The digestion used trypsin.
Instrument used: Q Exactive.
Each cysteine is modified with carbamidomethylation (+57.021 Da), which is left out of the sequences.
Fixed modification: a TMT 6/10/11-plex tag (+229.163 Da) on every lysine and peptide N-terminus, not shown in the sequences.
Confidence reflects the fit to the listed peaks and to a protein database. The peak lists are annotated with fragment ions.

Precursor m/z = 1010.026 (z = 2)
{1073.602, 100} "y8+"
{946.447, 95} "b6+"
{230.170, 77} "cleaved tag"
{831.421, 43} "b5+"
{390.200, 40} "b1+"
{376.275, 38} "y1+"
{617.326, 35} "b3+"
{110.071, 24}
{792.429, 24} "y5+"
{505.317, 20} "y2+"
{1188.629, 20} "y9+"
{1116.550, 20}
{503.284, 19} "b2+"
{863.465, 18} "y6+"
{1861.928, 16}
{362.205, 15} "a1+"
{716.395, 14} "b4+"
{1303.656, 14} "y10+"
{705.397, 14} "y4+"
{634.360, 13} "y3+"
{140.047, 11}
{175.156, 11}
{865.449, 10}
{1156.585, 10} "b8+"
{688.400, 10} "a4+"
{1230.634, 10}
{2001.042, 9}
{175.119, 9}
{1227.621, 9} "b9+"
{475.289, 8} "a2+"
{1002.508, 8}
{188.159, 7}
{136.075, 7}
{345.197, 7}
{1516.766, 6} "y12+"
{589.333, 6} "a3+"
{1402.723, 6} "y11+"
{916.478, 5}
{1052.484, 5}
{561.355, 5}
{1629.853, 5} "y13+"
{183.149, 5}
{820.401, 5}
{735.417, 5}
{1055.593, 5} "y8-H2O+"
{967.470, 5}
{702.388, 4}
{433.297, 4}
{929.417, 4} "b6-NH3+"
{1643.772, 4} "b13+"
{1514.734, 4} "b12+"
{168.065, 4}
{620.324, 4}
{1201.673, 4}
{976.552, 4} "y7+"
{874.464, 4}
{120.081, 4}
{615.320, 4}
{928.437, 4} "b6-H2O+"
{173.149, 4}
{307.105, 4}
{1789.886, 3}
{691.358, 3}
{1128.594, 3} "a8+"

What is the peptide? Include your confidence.
CLNVDDPLASAEEK
Estimated confidence: 0.99

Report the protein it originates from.
Uncharacterized protein (NEMVEDRAFT_v1g238806, A7RJU4), residues 242 to 255.

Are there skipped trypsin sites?
None present.

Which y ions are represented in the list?
y1, y2, y3, y4, y5, y6, y7, y8, y9, y10, y11, y12 and y13.

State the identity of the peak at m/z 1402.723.
m/z 1402.723 = y11+; the last 11 residues (VDDPLASAEEK), charge 1+.